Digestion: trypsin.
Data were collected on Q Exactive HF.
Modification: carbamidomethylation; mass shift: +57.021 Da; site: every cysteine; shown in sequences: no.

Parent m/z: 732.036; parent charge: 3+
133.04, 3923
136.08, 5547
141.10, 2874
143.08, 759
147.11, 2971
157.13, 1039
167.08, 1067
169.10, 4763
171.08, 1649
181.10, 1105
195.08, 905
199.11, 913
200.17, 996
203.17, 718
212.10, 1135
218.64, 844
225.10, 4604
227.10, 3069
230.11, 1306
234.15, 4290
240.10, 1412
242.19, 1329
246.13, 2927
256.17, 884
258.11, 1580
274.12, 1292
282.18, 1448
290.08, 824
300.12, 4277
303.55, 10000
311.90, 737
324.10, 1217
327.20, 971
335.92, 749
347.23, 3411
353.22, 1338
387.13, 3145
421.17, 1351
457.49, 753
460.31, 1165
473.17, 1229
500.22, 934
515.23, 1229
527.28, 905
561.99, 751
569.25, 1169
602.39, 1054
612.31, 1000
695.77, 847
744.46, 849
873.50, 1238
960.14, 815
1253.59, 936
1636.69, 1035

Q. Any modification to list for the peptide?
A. Modifications to report: none.

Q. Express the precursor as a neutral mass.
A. With 1.00728 as the proton mass, (m/z − 1.00728) × 3 = 2193.086 Da.

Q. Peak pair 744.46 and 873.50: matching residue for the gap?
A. The spacing of 129.04 matches glutamate (E), whose residue mass is 129.04.

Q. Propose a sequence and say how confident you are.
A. QEYCLKPECIEAAAAILSK, 99%

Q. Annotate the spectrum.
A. imm Y at 136.08; y2 at 234.15; imm C(cam) at 133.04; y3 at 347.23; internal PEC at 387.13; y1 at 147.11; b2 at 258.11; b2-H2O at 240.10; b3 at 421.17; a2 at 230.11; y9 at 873.50; internal KPEC at 515.23; y4 at 460.31; y6 at 602.39; internal AAAI at 327.20; internal PECI at 500.22; internal AAI at 256.17; y8 at 744.46

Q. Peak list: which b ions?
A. b2 and b3.

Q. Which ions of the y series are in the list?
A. y1, y2, y3, y4, y6, y8 and y9.

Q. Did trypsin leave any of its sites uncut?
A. None present.

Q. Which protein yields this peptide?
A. Phosphate regulating endopeptidase X-linked (PHEX, F6ZQA0), residues 51 to 69.